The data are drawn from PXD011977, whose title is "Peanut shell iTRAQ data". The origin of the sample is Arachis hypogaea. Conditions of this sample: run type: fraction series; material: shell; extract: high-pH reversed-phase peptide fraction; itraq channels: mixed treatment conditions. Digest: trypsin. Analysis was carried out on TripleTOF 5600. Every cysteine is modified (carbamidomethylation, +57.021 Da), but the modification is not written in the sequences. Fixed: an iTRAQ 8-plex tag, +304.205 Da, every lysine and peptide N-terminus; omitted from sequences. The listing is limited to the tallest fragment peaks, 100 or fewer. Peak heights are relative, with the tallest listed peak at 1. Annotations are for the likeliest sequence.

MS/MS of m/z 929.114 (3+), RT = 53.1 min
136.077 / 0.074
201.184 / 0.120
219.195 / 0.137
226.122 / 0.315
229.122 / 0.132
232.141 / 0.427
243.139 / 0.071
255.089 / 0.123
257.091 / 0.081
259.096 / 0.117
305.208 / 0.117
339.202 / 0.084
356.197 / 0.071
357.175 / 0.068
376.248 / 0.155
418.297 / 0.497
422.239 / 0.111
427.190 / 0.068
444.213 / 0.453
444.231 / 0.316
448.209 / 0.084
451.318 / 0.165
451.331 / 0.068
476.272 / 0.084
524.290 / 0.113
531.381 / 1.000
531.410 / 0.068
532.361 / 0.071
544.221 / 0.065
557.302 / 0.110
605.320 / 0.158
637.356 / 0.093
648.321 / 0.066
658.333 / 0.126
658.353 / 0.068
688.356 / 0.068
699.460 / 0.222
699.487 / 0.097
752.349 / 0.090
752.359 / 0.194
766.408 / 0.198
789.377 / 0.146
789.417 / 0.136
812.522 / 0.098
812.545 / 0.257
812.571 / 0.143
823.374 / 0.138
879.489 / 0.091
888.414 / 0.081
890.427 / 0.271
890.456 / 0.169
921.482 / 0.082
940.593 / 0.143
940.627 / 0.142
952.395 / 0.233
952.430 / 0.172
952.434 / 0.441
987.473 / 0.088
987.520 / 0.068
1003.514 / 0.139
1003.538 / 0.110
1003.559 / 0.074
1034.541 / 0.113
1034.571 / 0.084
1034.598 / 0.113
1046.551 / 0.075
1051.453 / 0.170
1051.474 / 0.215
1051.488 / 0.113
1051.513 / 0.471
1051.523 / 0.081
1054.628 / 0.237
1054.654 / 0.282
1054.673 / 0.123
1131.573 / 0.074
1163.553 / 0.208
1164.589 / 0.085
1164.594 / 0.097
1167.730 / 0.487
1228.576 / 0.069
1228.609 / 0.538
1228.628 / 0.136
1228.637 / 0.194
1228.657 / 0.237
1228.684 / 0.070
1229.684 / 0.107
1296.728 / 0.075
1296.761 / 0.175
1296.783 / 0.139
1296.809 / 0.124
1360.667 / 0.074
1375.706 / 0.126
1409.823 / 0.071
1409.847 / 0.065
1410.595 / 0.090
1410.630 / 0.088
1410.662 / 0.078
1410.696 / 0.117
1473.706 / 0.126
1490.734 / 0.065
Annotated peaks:
y2+ +GR	232.14
y4+ +PD	444.21
y5+ +L	557.30
y6+ +T	658.35
y7+ +M	789.38
y8+ +T	890.43
y9+ +L	1003.51
y10+ +Q	1131.57
y11+ +P	1228.64
y12+ +F	1375.71
y12++	688.36
y13+ +D	1490.73
b2+ +GN	476.27
b3+ +E	605.32
b4+ +M[Oxidation]	752.36
b6+ +AE	952.43
b7+ +V	1051.51
b8+ +L	1164.59
b10+ +MD	1410.66
y4-NH3+	427.19
y13-NH3+	1473.71
internal PQL	339.20
Top hit: GNEM[Oxidation]AEVLMDFPQLTMTLPDGR (prob. 99%)
Modifications: oxidation on M4 | Elemental formula: C112[13C]7H193N30[15N]O39S3 | Calculated monoisotopic mass: 2784.3439 Da | Bonds covered: 17 of 21 | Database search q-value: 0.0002 | Source protein: V-type proton ATPase catalytic subunit A (Ahy_A04g021649, A0A445DLJ6) | Location: 367-388 | Taxon: Arachis hypogaea | Precursor neutral mass: 2784.320 Da